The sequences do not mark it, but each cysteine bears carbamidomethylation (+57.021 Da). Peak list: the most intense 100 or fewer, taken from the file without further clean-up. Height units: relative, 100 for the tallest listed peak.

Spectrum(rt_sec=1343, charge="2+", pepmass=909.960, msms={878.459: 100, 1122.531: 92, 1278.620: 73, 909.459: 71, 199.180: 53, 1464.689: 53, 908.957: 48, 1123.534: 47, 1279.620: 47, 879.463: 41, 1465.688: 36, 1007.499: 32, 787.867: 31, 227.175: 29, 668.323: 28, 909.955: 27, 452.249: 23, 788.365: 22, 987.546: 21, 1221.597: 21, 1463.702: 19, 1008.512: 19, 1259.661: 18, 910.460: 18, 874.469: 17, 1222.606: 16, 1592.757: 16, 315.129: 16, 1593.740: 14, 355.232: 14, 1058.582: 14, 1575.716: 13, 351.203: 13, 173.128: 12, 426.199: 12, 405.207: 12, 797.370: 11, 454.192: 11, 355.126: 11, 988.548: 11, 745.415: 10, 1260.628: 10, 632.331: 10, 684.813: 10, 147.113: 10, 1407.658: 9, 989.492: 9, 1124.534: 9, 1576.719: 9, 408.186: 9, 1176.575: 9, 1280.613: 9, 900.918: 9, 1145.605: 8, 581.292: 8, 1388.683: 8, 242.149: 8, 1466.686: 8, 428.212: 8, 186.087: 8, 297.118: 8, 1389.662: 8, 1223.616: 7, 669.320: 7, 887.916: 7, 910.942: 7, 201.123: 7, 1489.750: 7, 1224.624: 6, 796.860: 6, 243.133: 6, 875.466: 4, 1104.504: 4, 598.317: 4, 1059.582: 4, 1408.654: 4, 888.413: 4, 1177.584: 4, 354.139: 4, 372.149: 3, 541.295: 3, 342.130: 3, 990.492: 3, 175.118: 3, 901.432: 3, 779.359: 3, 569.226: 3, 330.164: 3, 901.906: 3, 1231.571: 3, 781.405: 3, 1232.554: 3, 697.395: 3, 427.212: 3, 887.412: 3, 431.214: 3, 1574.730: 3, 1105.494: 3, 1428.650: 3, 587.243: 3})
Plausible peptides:
1. IIQGQ[+0.9840]GVDEPLSETGFK, probability 98%
PTMs: deamidation on Q5
Formula: C80H127N19O29
Theoretical neutral mass: 1817.9047 Da
Matched intensity: 68%
Bond coverage: 14 of 16
Species: Homo sapiens
Order taken from the database: G15-F16
Annotation:
y1 147.113
y3 351.203
y4 452.249
y5 581.292
y6 668.323
y7 781.405
y8 878.459
y9 1007.499
y10 1122.531
y11 1221.597
y12 1278.620
y13 1407.658
y14 1464.689
y15 1592.757
b2 227.175
b3 355.232
b5 541.295
b6 598.317
b7 697.395
y8-NH3++ 431.214
y9-H2O 989.492
y10-H2O 1104.504
y10-NH3 1105.494
y13-H2O 1389.662
y15-H2O 1574.730
y15-NH3 1575.716
y15-H2O++ 787.867
a2 199.180
p-NH3++ 901.432
p++ 909.955
internal LS-CO 173.128
internal QG 186.087
internal LS 201.123
internal IQ 242.149
internal QGQ[+0.9840] 315.129
internal LSE 330.164
internal DEP 342.130
internal QGQ[+0.9840]G 372.149
internal IQGQ[+0.9840] 428.212
y15-H2O++ isotope 788.365
y8 isotope 879.463
p++ isotope 910.460
y9-H2O isotope 990.492
y10 isotope 1123.534
y10 2nd isotope 1124.534
y11 isotope 1222.606
y11 2nd isotope 1223.616
y11 3rd isotope 1224.624
y12 isotope 1279.620
y12 2nd isotope 1280.613
y13 isotope 1408.654
y14 isotope 1465.688
y14 2nd isotope 1466.686
y15-NH3 isotope 1576.719

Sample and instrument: Sampled organism(s): Homo sapiens. Sample conditions: run type: fraction series; strain: HEK293; material: cells; fraction: 06. Proteins were subjected to digestion with trypsin. Fragmented by HCD.